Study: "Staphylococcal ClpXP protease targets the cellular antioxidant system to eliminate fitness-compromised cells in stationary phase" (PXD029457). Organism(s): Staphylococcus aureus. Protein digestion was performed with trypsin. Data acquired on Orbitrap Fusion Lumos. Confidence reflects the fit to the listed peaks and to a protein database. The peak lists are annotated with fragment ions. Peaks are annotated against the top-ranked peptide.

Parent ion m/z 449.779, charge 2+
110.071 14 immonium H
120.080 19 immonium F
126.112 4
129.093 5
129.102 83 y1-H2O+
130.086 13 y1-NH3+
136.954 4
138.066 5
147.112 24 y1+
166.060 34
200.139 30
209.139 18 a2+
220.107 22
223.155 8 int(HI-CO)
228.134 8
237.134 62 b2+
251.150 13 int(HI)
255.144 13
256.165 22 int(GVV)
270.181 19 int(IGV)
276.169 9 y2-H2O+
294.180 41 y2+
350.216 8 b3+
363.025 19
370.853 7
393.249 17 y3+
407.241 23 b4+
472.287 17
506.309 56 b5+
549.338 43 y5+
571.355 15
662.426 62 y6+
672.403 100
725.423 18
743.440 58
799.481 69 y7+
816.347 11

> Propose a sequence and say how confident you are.
* VHIGVVFK (very high)

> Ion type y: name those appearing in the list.
y1, y2, y3, y5, y6 and y7.

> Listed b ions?
b2, b3, b4 and b5.

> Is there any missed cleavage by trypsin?
No, none.

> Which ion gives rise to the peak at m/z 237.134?
m/z 237.134 is assigned as b2+, that is, the first 2 residues (VH), charge 1+.